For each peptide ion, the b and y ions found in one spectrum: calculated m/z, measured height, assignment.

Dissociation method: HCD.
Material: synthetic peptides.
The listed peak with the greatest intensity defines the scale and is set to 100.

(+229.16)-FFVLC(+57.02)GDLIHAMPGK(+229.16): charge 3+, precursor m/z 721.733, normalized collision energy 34
265.679 2 y_3^2
376.276 8 y_1
377.239 4 b_1
433.297 5 y_2
435.247 26 y_6^2
491.789 2 y_7^2
524.307 3 b_2
530.350 100 y_3
548.331 2 y_8^2
623.375 8 b_3
661.390 34 y_4
716.386 40 b_10^2
732.428 29 y_5
736.460 10 b_4
751.905 31 b_11^2
817.425 8 b_12^2
869.486 10 y_6
896.490 2 b_5
1068.539 15 b_7
1181.623 11 b_8
1294.707 11 b_9

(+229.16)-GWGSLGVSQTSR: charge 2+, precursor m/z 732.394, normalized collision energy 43
175.119 97 y_1
262.151 24 y_2
287.192 100 b_1
363.199 16 y_3
473.271 26 b_2
491.257 9 y_4
530.292 32 b_3
578.289 17 y_5
617.324 86 b_4
677.358 5 y_6
730.409 37 b_5
734.379 25 y_7
787.430 100 b_6
847.463 12 y_8
886.498 24 b_7
934.495 11 y_9
973.530 21 b_8
991.517 23 y_10
1101.589 8 b_9
1177.596 7 y_11
1289.669 13 b_11

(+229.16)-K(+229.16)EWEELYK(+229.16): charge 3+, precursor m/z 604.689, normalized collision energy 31
270.173 2 y_2^2
294.218 10 b_1^2
358.739 70 b_2^2
376.276 34 y_1
451.779 27 b_3^2
516.300 72 b_4^2
539.339 58 y_2
580.821 100 b_5^2
587.428 4 b_1
637.363 68 b_6^2
652.423 38 y_3
718.895 24 b_7^2
781.466 41 y_4
902.550 3 b_3
910.508 21 y_5
1096.588 22 y_6
1160.635 6 b_5
1225.630 6 y_7
1436.783 3 b_7

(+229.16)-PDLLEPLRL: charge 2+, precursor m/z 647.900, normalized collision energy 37
132.102 2 y_1
288.203 7 y_2
327.223 1 b_1
401.287 1 y_3
442.250 100 b_2
498.340 83 y_4
555.334 36 b_3
582.353 26 b_8^2
627.382 11 y_5
668.418 41 b_4
740.466 22 y_6
797.461 89 b_5
853.551 44 y_7
894.513 3 b_6
968.578 4 y_8
1007.597 8 b_7

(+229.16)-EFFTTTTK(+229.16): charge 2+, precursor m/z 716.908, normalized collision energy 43
359.213 100 b_1
376.276 33 y_1
477.323 22 y_2
506.281 49 b_2
578.371 17 y_3
653.350 24 b_3
679.419 13 y_4
754.397 12 b_4
780.466 11 y_5
855.445 6 b_5
927.535 5 y_6
956.493 2 b_6
1057.540 1 b_7
1074.603 3 y_7

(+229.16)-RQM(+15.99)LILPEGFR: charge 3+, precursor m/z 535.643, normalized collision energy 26
175.119 33 y_1
303.156 25 y_5^2
331.186 8 b_3^2
379.209 75 y_3
387.728 8 b_4^2
444.270 25 b_5^2
500.812 67 b_6^2
605.304 83 y_5
613.860 100 b_8^2
642.371 33 b_9^2
715.905 42 b_10^2
718.388 33 y_6
831.472 17 y_7
1000.617 8 b_6

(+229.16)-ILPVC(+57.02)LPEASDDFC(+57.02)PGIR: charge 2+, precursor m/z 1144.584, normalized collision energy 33
175.119 7 y_1
343.254 76 b_1
442.277 11 y_4
456.338 100 b_2
553.391 3 b_3
602.308 3 y_5
652.460 11 b_4
682.301 2 y_12^2
749.376 30 y_6
812.490 14 b_5
864.403 17 y_7
916.919 2 y_16^2
925.574 15 b_6
973.461 4 y_17^2
979.430 1 y_8
1066.462 3 y_9
1137.499 5 y_10
1151.670 2 b_8
1222.707 2 b_9
1363.595 19 y_12
1424.766 2 b_11
1476.679 3 y_13
1539.793 3 b_12
1636.709 3 y_14
1832.831 10 y_16
1945.915 2 y_17